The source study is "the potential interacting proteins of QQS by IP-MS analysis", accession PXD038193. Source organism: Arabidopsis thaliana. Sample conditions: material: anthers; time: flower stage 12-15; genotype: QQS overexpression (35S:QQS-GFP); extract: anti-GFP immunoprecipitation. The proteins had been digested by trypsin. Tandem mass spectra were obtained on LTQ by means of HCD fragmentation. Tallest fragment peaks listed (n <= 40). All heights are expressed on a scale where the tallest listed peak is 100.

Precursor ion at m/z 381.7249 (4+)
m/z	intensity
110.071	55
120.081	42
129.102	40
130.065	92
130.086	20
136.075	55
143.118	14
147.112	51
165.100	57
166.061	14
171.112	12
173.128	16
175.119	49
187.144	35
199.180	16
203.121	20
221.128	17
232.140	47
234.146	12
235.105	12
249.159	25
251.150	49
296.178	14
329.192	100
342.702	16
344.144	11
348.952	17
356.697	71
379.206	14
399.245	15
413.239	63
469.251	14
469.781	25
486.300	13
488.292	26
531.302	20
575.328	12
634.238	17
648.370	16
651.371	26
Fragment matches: Imm-H 110.071 | y(3)^2+ 165.100 | y(1) 175.119 | y(2) 232.140 | b(2) 251.150 | y(3) 329.192 | b(6)^2+ 356.697 | b(3) 379.206 | b(7)^2+ 413.239 | y(5)-H2O 469.251 | b(8)^2+ 469.781 | b(5) 575.328
Likeliest peptide: LHQPVHLLVGTPGR [very high]
Modified residues: none; Calculated mass: 1522.8732 Da; Precursor error: -1.8 ppm; Observed mass: 1522.870 Da; Stretches of unproven order: L1-H2, P4-V5, V9-T11